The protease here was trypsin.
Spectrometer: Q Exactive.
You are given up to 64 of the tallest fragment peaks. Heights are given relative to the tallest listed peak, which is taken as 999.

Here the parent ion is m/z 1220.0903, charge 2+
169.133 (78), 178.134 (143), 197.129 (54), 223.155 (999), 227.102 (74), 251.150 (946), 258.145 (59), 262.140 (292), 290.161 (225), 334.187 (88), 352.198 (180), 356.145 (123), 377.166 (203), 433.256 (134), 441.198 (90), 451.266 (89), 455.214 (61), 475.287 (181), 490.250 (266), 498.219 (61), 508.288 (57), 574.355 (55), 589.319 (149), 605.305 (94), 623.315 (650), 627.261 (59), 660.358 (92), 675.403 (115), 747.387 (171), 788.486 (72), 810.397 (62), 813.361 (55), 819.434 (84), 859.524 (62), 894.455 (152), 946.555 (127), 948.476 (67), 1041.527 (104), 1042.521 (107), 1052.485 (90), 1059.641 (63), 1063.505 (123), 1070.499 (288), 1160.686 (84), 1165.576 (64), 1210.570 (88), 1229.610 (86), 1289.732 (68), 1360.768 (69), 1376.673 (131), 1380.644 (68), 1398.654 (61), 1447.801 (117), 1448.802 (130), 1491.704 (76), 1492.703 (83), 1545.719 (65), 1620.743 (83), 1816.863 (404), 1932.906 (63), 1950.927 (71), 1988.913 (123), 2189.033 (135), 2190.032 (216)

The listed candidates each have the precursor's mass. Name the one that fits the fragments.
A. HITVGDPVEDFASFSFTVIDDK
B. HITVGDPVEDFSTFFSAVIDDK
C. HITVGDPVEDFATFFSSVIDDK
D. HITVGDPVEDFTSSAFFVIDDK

Best fit: B

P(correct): 99%
Fragment ions: y2+ at 262.140; y3+ at 377.166; y4+ at 490.250; y5+ at 589.319; y6+ at 660.358; y7+ at 747.387; y8+ at 894.455; y9+ at 1041.527; y11+ at 1229.610; y12+ at 1376.673; y13+ at 1491.704; y14+ at 1620.743; y16+ at 1816.863; y18+ at 1988.913; y20+ at 2189.033; b2+ at 251.150; b3+ at 352.198; b4+ at 451.266; b5+ at 508.288; b6+ at 623.315; b8+ at 819.434; b9+ at 948.476; b10+ at 1063.505; b11+ at 1210.570; b13+ at 1398.654; b14+ at 1545.719; b3-H2O+ at 334.187; b4-H2O+ at 433.256; b6-H2O+ at 605.305; b13-H2O+ at 1380.644; a2+ at 223.155; int. PV-CO at 169.133; int. PV at 197.129; int. TVG at 258.145; int. DPVE at 441.198; y9+ 13C at 1042.521; y13+ 13C at 1492.703; y20+ 13C at 2190.032